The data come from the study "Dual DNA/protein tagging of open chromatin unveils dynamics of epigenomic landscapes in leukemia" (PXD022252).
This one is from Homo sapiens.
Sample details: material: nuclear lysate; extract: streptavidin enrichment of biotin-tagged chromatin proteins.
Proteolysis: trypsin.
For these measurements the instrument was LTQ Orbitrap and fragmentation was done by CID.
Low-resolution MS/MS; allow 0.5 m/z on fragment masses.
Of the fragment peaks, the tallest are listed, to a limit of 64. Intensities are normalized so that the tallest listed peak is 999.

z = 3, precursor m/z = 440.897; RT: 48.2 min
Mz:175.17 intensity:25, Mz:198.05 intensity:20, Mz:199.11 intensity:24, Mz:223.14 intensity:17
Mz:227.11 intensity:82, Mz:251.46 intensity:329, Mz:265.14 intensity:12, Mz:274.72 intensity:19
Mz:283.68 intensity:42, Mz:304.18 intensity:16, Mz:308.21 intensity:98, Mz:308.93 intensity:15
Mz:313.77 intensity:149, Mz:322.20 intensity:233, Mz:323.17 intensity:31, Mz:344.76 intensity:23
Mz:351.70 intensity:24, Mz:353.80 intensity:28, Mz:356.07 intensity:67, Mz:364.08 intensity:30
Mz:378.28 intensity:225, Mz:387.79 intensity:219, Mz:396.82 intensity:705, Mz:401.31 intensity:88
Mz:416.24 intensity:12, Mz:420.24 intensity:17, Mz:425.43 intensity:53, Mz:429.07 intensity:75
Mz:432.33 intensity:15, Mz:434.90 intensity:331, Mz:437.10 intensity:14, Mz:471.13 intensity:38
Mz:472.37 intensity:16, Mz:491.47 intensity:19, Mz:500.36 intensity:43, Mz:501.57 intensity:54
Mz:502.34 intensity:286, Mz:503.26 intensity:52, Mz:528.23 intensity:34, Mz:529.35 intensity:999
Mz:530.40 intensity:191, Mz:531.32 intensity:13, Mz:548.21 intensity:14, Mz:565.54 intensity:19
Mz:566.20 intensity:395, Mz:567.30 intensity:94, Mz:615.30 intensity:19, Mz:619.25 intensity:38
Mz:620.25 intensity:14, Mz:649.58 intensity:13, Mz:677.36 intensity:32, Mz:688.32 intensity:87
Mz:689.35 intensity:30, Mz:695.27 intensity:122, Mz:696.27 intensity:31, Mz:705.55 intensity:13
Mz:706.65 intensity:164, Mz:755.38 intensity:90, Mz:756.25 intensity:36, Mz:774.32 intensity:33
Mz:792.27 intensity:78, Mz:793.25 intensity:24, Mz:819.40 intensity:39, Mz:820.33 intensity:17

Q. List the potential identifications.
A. (tmt)-WLPEEDFR
Confidence: high

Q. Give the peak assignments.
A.
175.17: y1
283.68: y4 2+
313.77: b3 2+
322.20: y2
378.28: b4 2+
387.79: y6-H2O 2+
396.82: y6 2+
434.90: precursor-H2O 3+
500.36: b6 2+
529.35: b2
530.40: b2 isotope
566.20: y4
567.30: y4 isotope
695.27: y5
696.27: y5 isotope
755.38: b4
756.25: b4 isotope
774.32: y6-H2O
792.27: y6
793.25: y6 isotope

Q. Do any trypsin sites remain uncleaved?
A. It has none.

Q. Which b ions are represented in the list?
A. b2, b3, b4 and b6.